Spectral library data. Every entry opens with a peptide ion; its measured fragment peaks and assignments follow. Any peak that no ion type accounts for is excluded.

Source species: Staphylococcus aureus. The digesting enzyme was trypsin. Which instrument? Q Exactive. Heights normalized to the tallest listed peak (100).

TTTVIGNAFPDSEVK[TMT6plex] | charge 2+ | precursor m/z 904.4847
(120.081, 5) = immonium F
(172.071, 6) = internal GN
(173.128, 12) = internal TV-CO
(175.108, 7) = a2
(183.113, 4) = internal TV-H2O
(185.092, 28) = b2-H2O
(185.165, 5) = internal VI-CO
(201.123, 15) = internal TV
(203.102, 16) = b2
(213.087, 4) = internal PD
(213.160, 5) = internal VI
(230.170, 38) = tag ion
(243.108, 16) = internal GNA
(284.160, 10) = internal TTV-H2O
(286.139, 100) = b3-H2O
(300.119, 4) = internal PDS
(302.170, 4) = internal TTV
(304.150, 19) = b3
(333.156, 2) = internal NAF
(356.192, 10) = internal IGNA
(375.223, 11) = a4
(376.275, 84) = y1
(385.208, 53) = b4-H2O
(390.177, 4) = internal GNAF
(403.218, 19) = b4
(429.161, 8) = internal PDSE
(475.344, 43) = y2
(498.292, 4) = b5-H2O
(516.302, 3) = b5
(528.229, 4) = internal PDSEV
(586.376, 3) = y3-H2O
(604.386, 13) = y3
(670.340, 4) = b7-NH3
(691.418, 84) = y4
(740.394, 3) = b8-H2O
(758.405, 6) = b8
(789.419, 3) = y5-NH3
(806.445, 13) = y5
(885.487, 7) = y6-H2O
(1032.556, 3) = y7-H2O
(1050.566, 44) = y7
(1121.604, 16) = y8
(1235.645, 8) = y9
(1275.650, 5) = y10-NH3
(1292.667, 26) = y10
(1405.751, 7) = y11
ID confidence: confident